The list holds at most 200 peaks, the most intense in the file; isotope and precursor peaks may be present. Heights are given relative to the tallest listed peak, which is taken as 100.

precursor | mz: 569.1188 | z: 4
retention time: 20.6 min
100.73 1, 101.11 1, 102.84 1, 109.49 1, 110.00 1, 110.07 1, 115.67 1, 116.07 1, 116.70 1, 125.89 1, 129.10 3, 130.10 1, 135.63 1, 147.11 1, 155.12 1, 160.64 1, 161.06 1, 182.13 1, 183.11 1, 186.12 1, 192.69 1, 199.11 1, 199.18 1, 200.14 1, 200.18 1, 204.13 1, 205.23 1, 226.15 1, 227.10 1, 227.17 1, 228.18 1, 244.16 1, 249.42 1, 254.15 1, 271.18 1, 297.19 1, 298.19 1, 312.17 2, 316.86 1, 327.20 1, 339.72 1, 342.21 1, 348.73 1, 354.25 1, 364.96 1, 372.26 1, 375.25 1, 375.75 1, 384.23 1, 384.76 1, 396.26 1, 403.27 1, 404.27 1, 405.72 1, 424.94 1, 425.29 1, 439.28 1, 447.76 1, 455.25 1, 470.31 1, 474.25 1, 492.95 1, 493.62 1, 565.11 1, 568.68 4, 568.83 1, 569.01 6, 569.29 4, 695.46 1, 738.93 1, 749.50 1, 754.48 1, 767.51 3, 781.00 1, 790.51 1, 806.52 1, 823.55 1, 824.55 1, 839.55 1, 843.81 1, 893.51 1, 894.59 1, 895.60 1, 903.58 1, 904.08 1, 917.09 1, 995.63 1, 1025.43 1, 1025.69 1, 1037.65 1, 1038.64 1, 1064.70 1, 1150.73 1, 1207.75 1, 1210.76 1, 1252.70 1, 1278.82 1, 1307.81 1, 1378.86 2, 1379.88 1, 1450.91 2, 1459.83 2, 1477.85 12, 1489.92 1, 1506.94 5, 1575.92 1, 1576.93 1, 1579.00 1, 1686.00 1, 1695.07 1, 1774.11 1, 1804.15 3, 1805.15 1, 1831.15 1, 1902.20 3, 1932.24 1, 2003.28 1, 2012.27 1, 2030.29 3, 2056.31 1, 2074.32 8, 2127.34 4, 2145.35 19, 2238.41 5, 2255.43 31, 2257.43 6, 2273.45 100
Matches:
1. KAAAKPKKATKSPAKPKAVKPK - almost certain, 99%
PTMs: none
Chemical formula: C104H189N31O25
Theoretical neutral mass: 2272.4471 Da
Matched intensity: 67%
Bonds covered: 17 of 21
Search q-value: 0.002
From protein: Histone H1.5 (H1-5, P16401)
Residues: 178-199
Taxon: Homo sapiens
Order taken from the database: P6-K7, P16-V19
Peak identities:
a1	101.11
y1-H2O	129.10
y1-H2O isotope	130.10
y1	147.11
b2-H2O	182.13
b2-NH3	183.11
b2	200.14
y2-H2O	226.15
y2	244.16
b3-NH3	254.15
b3	271.18
internal AKP	297.19
internal AKP isotope	298.19
b7-NH3 2+	339.72
b4	342.21
y3-H2O	354.25
y3	372.26
internal PKAV	396.26
b8-H2O 2+	403.27
b9-NH3 2+	439.28
b5	470.31
b7	695.46
y7	767.51
y15-H2O 2+	781.00
b8-NH3	806.52
b8	823.55
b8 isotope	824.55
b9	894.59
y8	895.60
b10	995.63
y11	1150.73
b12	1210.76
y12	1278.82
b13	1307.81
y14	1450.91
b15-NH3	1489.92
b15	1506.94
y15	1579.00
y17	1804.15
y17 isotope	1805.15
b19	1902.20
y18	1932.24
y19	2003.28
b20-H2O	2012.27
b20	2030.29
y20-H2O	2056.31
y20	2074.32
b21	2127.34
y21	2145.35
precursor	2273.45

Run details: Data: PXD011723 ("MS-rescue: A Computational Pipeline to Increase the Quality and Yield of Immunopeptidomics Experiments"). This one is from Homo sapiens. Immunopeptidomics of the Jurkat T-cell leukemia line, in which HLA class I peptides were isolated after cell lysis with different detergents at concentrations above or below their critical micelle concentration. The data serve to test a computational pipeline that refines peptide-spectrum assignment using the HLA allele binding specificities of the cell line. Sample conditions: strain: Jurkat; material: cells; health: T-cell acute lymphoblastic leukemia; treatment: lysis with sodium deoxycholate; dose: 0.25% (w/v); extract: HLA class I immunoprecipitation (W6/32); fraction: pooled even fractions. Proteolytic digestion was not part of the sample preparation. MS/MS acquired on Orbitrap Fusion Lumos.